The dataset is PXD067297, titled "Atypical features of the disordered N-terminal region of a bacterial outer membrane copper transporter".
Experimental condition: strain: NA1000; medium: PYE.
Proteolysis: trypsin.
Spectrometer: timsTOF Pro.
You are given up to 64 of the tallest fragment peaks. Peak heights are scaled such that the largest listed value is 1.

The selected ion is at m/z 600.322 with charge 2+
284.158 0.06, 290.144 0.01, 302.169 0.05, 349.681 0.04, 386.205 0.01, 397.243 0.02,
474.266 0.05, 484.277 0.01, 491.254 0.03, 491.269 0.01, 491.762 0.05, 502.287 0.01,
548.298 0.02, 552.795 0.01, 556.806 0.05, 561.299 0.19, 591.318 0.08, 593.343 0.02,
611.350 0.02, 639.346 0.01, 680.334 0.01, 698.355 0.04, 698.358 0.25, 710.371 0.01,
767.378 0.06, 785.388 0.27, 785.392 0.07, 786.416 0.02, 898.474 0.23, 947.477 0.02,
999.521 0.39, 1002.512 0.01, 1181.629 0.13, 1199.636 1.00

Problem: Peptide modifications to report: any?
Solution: Modifications to report: none.

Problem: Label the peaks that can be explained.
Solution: [(284.16, "b3-H2O"), (290.14, "y2"), (302.17, "b3"), (349.68, "y6++"), (386.21, "y3-NH3"), (397.24, "b4-H2O"), (474.27, "y4"), (484.28, "b5-H2O"), (491.25, "y9-H2O++"), (502.29, "b5"), (548.30, "y10-NH3++"), (556.81, "y10++"), (561.30, "y5"), (591.32, "parent-H2O++"), (611.35, "a6"), (639.35, "b6"), (698.36, "y6"), (767.38, "y7-H2O"), (785.39, "y7"), (898.47, "y8"), (999.52, "y9"), (1199.64, "parent")]

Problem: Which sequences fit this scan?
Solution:
#1 SLTLSHSAIDR | confident

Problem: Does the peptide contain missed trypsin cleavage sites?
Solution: No site was missed.